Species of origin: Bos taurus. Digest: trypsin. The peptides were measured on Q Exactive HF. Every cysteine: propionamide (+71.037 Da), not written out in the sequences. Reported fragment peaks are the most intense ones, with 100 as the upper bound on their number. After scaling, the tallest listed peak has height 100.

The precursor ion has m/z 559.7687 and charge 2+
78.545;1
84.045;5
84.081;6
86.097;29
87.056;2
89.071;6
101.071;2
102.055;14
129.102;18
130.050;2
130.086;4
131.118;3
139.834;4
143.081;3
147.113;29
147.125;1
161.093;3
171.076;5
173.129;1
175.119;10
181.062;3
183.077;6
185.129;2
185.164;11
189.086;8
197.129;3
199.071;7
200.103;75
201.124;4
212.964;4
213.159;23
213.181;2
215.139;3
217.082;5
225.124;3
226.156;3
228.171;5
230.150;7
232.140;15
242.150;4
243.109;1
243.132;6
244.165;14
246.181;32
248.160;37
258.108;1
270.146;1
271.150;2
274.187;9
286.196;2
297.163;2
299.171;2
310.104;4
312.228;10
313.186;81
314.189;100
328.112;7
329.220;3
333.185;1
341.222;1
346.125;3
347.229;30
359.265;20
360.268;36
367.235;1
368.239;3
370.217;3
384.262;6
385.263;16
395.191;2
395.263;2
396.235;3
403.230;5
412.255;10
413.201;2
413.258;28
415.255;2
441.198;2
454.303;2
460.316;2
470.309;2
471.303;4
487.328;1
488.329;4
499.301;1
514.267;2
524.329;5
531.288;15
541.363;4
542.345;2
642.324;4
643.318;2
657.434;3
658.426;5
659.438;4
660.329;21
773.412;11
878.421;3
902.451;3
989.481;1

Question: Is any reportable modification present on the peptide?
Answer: No modifications to list.

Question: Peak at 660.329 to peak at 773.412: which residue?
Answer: The match is leucine or isoleucine (L/I): gap 113.083, residue mass 113.084.

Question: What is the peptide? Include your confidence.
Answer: ESELEQEVR 99%

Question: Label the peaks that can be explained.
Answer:
y1	175.119
y2	274.187
y3	403.230
y4	531.288
y5	660.329
y6	773.412
y7	902.451
y8	989.481
b2	217.082
b3	346.125
y4-NH3	514.267
y5-H2O	642.324
b2-H2O	199.071
b3-H2O	328.112
b4-H2O	441.198
a1	102.055
a2	189.086
E-H2O immonium	84.045
L/I immonium	86.097
Q immonium	101.071

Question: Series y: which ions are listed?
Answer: y1, y2, y3, y4, y5, y6, y7 and y8.

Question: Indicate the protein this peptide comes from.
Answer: Rab11 family-interacting protein 3 (RAB11FIP3, A0A3Q1LHY8), residues 645 to 653.